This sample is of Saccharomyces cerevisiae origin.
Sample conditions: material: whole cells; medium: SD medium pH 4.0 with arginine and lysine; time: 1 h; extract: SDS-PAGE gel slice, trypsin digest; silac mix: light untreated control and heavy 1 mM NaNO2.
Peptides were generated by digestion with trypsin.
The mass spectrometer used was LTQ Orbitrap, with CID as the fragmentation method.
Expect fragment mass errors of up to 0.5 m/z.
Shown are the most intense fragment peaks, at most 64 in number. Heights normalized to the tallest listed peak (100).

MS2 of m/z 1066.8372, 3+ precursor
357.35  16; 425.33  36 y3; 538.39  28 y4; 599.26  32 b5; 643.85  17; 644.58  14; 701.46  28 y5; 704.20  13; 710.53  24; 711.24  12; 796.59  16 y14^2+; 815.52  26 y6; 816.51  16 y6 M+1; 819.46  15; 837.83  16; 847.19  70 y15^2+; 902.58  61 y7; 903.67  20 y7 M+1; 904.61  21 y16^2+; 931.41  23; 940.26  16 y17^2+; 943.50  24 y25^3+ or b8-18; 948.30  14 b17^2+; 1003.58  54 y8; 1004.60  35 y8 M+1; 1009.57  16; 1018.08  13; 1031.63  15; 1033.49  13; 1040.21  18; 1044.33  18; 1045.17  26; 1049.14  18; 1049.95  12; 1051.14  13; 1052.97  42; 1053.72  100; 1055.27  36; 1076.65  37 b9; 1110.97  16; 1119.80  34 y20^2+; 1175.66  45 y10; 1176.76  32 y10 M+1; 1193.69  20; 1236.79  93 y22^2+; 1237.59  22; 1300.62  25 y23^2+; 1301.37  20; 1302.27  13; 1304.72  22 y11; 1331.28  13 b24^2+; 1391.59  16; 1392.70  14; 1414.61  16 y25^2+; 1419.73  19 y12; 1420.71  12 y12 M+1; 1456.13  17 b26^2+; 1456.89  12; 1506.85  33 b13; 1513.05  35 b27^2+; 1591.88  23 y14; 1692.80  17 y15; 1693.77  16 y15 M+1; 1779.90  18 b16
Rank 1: [Acetyl]-SIENLKSFDPFADTGDDETATSNYIHIR - near certain, 99%
PTMs: acetylation on the N-terminus
Molecular formula: C139H208N36O51
Calculated mass: 3197.4789 Da
Matched intensity: 62%